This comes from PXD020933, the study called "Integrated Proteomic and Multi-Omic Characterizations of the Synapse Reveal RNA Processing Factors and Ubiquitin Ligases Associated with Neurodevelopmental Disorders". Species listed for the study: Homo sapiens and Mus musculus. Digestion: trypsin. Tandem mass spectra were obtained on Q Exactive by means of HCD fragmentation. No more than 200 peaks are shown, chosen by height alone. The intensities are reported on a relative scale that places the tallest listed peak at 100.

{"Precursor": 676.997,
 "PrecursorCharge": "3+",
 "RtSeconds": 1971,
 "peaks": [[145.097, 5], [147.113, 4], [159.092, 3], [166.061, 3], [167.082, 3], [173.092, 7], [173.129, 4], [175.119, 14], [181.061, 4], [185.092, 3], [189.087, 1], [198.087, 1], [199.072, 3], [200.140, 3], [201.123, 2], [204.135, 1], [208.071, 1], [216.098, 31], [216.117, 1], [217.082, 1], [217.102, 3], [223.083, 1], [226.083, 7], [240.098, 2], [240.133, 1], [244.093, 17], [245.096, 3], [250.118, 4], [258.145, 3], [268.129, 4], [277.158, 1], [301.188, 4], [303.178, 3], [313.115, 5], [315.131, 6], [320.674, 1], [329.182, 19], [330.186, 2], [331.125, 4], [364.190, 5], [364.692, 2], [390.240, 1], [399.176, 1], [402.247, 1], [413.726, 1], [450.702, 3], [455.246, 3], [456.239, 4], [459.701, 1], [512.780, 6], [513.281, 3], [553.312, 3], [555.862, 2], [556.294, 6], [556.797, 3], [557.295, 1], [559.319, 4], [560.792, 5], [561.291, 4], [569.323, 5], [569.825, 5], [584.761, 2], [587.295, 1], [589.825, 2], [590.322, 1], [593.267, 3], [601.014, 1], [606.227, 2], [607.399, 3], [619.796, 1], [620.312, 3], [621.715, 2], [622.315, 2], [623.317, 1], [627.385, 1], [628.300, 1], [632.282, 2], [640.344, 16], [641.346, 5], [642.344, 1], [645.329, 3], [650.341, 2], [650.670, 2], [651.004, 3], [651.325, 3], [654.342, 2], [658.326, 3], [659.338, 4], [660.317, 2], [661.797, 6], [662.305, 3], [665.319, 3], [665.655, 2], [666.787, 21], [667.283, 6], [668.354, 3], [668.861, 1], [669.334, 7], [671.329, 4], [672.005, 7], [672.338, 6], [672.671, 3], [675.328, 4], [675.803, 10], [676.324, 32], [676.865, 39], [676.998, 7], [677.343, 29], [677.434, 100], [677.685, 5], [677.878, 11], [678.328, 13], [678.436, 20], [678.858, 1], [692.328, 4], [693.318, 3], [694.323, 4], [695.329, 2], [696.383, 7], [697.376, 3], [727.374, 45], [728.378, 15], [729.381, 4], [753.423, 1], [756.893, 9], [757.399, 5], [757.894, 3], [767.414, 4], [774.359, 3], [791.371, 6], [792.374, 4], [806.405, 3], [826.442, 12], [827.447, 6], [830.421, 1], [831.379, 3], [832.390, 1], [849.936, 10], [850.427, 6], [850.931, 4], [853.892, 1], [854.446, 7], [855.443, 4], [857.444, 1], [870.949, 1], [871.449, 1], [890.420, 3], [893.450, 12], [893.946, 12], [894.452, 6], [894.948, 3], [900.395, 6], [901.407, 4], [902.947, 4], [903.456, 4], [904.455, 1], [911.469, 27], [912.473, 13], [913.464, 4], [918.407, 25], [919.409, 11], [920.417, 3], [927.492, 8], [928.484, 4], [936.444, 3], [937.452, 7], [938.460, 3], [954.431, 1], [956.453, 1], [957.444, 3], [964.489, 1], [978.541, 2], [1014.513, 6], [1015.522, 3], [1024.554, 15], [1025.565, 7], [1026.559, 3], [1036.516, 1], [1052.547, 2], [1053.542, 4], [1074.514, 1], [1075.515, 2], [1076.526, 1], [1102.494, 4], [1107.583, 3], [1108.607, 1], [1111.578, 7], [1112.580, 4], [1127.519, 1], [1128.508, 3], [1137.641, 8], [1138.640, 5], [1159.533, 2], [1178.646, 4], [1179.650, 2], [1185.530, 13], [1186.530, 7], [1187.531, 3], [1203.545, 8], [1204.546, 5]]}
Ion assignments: nothing assigned
Peptide call: no peptide assigned